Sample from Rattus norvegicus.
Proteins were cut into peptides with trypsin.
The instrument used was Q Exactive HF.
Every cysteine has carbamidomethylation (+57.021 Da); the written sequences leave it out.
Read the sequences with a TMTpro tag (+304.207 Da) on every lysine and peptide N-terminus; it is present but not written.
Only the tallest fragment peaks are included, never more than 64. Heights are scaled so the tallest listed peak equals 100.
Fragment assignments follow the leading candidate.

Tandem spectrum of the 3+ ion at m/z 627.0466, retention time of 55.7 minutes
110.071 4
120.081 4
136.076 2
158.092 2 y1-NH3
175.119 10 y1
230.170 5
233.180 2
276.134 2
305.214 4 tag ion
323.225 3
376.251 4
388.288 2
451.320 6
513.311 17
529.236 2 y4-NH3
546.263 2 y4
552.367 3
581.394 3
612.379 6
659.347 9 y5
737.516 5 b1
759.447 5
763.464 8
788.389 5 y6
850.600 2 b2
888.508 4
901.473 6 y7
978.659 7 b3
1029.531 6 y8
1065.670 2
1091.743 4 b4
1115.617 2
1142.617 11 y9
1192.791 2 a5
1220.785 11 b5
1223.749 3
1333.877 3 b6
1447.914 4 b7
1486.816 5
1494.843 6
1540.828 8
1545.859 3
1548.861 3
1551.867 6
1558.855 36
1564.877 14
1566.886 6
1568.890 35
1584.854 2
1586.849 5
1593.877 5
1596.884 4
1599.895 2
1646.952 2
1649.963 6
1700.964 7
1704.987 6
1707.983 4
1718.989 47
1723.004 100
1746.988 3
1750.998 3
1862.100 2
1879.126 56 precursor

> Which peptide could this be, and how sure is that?
KLQLELNQER
Assignment confidence: very high
Another precursor seems to contribute: AHVFQIDPNTK, 3+, precursor 626.70. Ions: 451.320 y1; 513.311 b2; 552.367 y2; 612.379 b3; 759.447 b4; 763.464 y4; 1115.617 b7